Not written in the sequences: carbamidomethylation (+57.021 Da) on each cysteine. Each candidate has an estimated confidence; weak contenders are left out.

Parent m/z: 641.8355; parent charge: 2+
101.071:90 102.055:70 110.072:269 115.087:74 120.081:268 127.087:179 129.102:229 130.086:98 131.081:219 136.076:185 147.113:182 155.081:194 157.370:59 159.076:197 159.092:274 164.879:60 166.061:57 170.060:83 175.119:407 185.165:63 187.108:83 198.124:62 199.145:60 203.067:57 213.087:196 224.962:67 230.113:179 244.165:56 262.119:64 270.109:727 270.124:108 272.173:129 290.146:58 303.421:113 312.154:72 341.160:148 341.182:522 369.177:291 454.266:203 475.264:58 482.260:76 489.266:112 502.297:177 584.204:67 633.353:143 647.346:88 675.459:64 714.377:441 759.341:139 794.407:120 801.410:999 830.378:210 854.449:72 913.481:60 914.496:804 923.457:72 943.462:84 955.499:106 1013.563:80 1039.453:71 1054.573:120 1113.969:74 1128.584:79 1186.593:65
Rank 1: GPDVISPDVIDR
Confidence in the match: firm, 99%
Modified residues: none
Molecular formula: C55H91N15O20
Calculated monoisotopic mass: 1281.6565 Da
Precursor error: -0.0 ppm
Bonds covered: 8 of 11
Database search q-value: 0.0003
Source protein: Uncharacterized protein Rv2197c (Rv2197c, P9WLI9)
Precursor neutral mass: 1281.656 Da
Order not shown by the fragments: G1-P2, P7-D8, V9-I10
Labelled peaks:
175.119	y1
290.146	y2
502.297	y4
714.377	y6
801.410	y7
914.496	y8
1013.563	y9
1128.584	y10
155.081	b2
270.109	b3
369.177	b4
482.260	b5
127.087	a2
341.182	a4
454.266	a5
213.087	int. PD
312.154	int. PDV

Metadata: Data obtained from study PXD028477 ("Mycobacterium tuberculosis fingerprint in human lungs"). The study's record names Homo sapiens and Mycobacterium tuberculosis H37Rv. EBC lyophilised; 35 µg protein in 5% SDS, TCEP/chloroacetamide, S-Trap trypsin digestion; nanoLC C18 50 cm, 60 min gradient, Q Exactive HF-X DDA top12 HCD; Mascot search against human and M. tuberculosis H37Rv. The sample: material: exhaled breath condensate; extract: total protein, trypsin digest. Enzymatic digestion was performed using trypsin. Instrument: Q Exactive HF-X.